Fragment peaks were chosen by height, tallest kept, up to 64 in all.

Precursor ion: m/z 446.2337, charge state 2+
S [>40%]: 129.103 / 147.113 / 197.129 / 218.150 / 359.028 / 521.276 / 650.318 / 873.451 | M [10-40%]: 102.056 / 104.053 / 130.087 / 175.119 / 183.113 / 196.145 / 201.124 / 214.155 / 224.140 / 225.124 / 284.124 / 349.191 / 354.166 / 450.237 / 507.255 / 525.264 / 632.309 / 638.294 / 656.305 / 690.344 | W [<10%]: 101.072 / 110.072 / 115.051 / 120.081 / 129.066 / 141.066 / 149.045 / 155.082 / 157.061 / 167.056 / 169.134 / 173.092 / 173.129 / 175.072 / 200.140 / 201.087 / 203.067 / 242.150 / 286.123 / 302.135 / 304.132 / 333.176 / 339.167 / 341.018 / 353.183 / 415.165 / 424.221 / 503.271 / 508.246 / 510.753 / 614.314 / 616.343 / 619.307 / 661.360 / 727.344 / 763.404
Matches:
* QLEATMAK (99%)
Chemical formula: C37H66N10O13S | Error: -0.3 ppm | Matched intensity: 57% | Bonds covered: 7 of 7 | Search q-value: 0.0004 | Protein: Cilia- and flagella-associated protein 36 (Tb10.70.1130, Q38B23) | Species: Trypanosoma brucei | Neutral mass: 890.453 Da | Order not shown by the fragments: none
Fragment ions:
y1	147.113
y2	218.150
y3	349.191
y4	450.237
y5	521.276
y6	650.318
y7	763.404
b2	242.150
y1-H2O	129.103
y1-NH3	130.087
y2-H2O	200.140
y2-NH3	201.124
y5-H2O	503.271
y6-H2O	632.309
b2-H2O	224.140
b2-NH3	225.124
b3-H2O	353.183
b3-NH3	354.166
b4-H2O	424.221
b5-H2O	525.264
b6-H2O	656.305
b7-H2O	727.344
a1	101.072
a2	214.155
int AT-H2O	155.082
int AT	173.092
int EA	201.087
int EAT-H2O	284.124
int ATM-H2O	286.123
int EAT	302.135
int ATM	304.132
E immonium	102.056
M immonium	104.053

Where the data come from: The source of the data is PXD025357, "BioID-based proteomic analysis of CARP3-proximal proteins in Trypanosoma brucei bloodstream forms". Taxonomy: Trypanosoma brucei. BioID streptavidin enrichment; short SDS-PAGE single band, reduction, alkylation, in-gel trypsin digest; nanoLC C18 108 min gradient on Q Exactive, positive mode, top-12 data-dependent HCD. Sample conditions: material: cells; time: bloodstream form. The protease used was trypsin. MS used: Q Exactive. Note that fragments of known charge are reported as if singly charged.